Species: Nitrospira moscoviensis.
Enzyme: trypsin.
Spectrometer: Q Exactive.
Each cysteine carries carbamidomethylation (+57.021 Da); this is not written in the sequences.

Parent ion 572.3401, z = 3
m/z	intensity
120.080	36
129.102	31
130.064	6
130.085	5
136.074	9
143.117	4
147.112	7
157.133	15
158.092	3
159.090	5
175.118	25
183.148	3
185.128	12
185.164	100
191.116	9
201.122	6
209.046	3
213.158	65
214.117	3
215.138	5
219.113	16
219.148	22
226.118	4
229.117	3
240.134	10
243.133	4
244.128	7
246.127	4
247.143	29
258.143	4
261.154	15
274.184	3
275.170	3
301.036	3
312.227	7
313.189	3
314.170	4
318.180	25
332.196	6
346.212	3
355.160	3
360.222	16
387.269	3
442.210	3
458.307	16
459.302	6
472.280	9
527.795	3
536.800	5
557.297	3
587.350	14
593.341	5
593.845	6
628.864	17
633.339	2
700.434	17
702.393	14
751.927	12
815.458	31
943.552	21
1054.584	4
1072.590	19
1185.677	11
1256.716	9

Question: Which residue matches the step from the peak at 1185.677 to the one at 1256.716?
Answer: It works out to 71.039, which fits alanine (A) (residue mass 71.037).

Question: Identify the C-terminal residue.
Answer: Arginine, R.

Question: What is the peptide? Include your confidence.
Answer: VIVFALEKDLEALVR
Match probability: 99%

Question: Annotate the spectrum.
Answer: 120.08 (imm(F)); 157.13 (internal AL-CO); 158.09 (y1-NH3); 175.12 (y1); 185.13 (internal AL); 185.16 (a2); 191.12 (internal FA-CO); 201.12 (internal DL-CO); 213.16 (b2); 215.14 (internal LE-CO); 219.11 (internal FA); 219.15 (internal VF-CO); 229.12 (internal DL); 240.13 (internal EK-H2O); 243.13 (internal LE); 244.13 (internal KD); 247.14 (internal VF); 258.14 (internal EK); 274.18 (y2); 312.23 (b3); 314.17 (internal ALE); 318.18 (internal VFA); 332.20 (internal FAL); 387.27 (y3); 458.31 (y4); 472.28 (y8++); 527.80 (y9-H2O++); 536.80 (y9++); 587.35 (y5); 593.34 (y10++); 593.85 (y10++ iso1); 628.86 (y11++); 700.43 (y6); 702.39 (y12++); 751.93 (y13++); 815.46 (y7); 943.55 (y8); 1054.58 (y9-H2O); 1072.59 (y9); 1185.68 (y10); 1256.72 (y11)

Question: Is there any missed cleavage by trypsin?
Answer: Cleavage was missed after K8, for a total of 1.

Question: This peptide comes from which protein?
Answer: Na+-translocating membrane potential-generating system MpsC domain-containing protein (NITMOv2_4852, A0A0K2GJU0), residues 109 to 123.